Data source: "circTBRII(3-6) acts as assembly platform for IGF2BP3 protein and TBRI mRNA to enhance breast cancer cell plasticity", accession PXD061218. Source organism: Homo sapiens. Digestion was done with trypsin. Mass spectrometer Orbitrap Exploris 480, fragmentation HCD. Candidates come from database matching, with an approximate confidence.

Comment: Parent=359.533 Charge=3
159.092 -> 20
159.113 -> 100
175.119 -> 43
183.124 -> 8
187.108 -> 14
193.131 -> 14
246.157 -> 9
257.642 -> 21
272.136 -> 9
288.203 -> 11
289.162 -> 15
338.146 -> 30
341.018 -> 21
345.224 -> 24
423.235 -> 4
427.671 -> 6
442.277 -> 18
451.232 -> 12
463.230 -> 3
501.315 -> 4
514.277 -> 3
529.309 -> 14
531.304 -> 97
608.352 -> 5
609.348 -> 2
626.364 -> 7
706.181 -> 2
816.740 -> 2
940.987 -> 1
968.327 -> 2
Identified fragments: y1 +R at 175.119 | y2 +L at 288.203 | y3++ +P at 193.131 | y4 +G at 442.277 | y5 +S at 529.309 | y6 +P at 626.364 | b3 +AEH at 338.146 | b4 +I at 451.232 | y6-H2O at 608.352 | a4 at 423.235
Potential peptides:
1) AEHIPSGPLR (confidence 99%)
Elemental formula: C47H77N15O14
Matched intensity: 30%
Bond coverage: 7 of 9
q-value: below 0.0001